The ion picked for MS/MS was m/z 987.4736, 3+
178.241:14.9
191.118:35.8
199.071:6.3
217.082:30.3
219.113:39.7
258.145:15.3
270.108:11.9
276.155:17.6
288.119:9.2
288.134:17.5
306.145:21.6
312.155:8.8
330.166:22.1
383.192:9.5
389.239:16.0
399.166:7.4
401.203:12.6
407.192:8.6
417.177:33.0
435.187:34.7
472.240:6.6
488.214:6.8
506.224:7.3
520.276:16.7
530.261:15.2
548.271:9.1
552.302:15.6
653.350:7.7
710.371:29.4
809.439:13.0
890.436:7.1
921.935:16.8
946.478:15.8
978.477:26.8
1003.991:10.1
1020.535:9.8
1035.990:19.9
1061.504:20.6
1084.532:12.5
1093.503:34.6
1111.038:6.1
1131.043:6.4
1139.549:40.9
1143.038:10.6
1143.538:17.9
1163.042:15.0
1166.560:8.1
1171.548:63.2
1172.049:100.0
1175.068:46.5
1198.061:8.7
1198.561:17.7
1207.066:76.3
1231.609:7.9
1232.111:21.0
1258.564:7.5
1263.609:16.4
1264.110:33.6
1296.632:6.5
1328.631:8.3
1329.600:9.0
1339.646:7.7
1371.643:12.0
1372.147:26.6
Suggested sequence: FASEIAGVDDLGTTGRGNDM(ox)QVGTYIEK (prob. 99%)
Modified residues: oxidation on M20
Chemical formula: C125H198N34O47S
Error: +4.1 ppm
Protein match: NADH-ubiquinone oxidoreductase 75 kDa subunit, mitochondrial (NDUFS1, P28331)
Observed mass: 2959.399 Da
Peak identities: 191.118 is a2, 199.071 is int(SE-H2O), 217.082 is int(SE), 219.113 is b2, 258.145 is y2-H2O, 270.108 is int(ASE-H2O), 276.155 is y2, 288.119 is int(ASE), 288.134 is b3-H2O, 306.145 is b3, 312.155 is int(SEI-H2O), 330.166 is int(SEI), 389.239 is y3, 401.203 is int(ASEI), 407.192 is a4, 417.177 is b4-H2O, 435.187 is b4, 520.276 is a5, 530.261 is b5-H2O, 548.271 is b5, 552.302 is y4, 653.350 is y5, 710.371 is y6, 809.439 is y7, 921.935 is y17^2, 946.478 is y18-CH4SO^2, 978.477 is y18^2, 1003.991 is y19-CH4SO^2, 1020.535 is y9-CH4SO, 1035.990 is y19^2, 1061.504 is y20-CH4SO^2, 1084.532 is y9, 1093.503 is y20^2, 1111.038 is y21-CH4SO^2, 1139.549 is y22-CH4SO^2, 1143.038 is y21^2, 1143.538 is y21^2 isotope, 1163.042 is y22-NH3^2, 1171.548 is y22^2, 1172.049 is y22^2 isotope, 1175.068 is y23-CH4SO^2, 1198.061 is y23-H2O^2, 1198.561 is y23-NH3^2, 1207.066 is y23^2, 1231.609 is y24-CH4SO^2, 1232.111 is y24-CH4SO^2 isotope, 1263.609 is y24^2, 1264.110 is y24^2 isotope, 1339.646 is y26-CH4SO^2, 1371.643 is y26^2, 1372.147 is y26^2 isotope

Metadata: The sample was prepared from Homo sapiens. Sample conditions: material: post mortem brain cortex. Protease for the digest: trypsin. For these measurements the instrument was Orbitrap Fusion Lumos and fragmentation was done by HCD.